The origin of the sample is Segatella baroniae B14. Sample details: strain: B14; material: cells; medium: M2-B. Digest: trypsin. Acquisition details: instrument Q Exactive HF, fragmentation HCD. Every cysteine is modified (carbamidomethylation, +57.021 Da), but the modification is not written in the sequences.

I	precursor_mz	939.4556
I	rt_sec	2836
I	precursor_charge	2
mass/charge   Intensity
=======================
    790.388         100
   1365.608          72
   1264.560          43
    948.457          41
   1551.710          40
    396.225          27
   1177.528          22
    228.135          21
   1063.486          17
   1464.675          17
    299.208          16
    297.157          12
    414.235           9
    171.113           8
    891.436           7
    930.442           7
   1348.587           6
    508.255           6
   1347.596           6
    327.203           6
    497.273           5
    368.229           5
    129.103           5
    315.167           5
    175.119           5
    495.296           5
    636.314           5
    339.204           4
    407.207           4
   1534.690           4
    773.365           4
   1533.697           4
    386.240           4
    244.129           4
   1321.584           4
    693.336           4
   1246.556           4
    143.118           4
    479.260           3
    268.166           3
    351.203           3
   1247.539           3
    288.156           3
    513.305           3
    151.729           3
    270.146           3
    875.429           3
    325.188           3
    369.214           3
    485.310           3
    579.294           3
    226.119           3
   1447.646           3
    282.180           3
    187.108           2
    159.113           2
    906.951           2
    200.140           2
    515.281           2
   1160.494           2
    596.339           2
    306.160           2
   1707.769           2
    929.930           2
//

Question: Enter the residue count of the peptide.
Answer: Residue count: 20.

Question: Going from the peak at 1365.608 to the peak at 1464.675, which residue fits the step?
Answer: The gap comes to 99.067. The residue that fits is valine (V), residue mass 99.068.

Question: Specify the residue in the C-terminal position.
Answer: Arginine, i.e. R.

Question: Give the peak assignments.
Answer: 175.119 y1+, 306.160 y2+, 407.207 y3+, 508.255 y4+, 579.294 y5+, 636.314 y6+, 693.336 y7+, 790.388 y8+, 891.436 y9+, 948.457 y10+, 1063.486 y11+, 1177.528 y12+, 1264.560 y13+, 1365.608 y14+, 1464.675 y15+, 1551.710 y16+, 171.113 b2+, 228.135 b3+, 327.203 b4+, 414.235 b5+, 513.305 b6+, 773.365 y8-NH3+, 1160.494 y12-NH3+, 1246.556 y13-H2O+, 1247.539 y13-NH3+, 1347.596 y14-H2O+, 1348.587 y14-NH3+, 1447.646 y15-NH3+, 1533.697 y16-H2O+, 1534.690 y16-NH3+, 396.225 b5-H2O+, 495.296 b6-H2O+, 596.339 b7-H2O+, 143.118 a2+, 200.140 a3+, 299.208 a4+, 386.240 a5+, 485.310 a6+, 159.113 internal-VS-CO, 187.108 internal-VS, 226.119 internal-GVS-H2O, 244.129 internal-GVS, 270.146 internal-SVT-H2O, 288.156 internal-SVT, 315.167 internal-AGVS

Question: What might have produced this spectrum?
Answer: VAGVSVTSNDGTPGGATTMR
Match confidence: 0.99
Also possible: none in contention

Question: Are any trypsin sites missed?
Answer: None.

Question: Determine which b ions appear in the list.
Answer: b2, b3, b4, b5 and b6.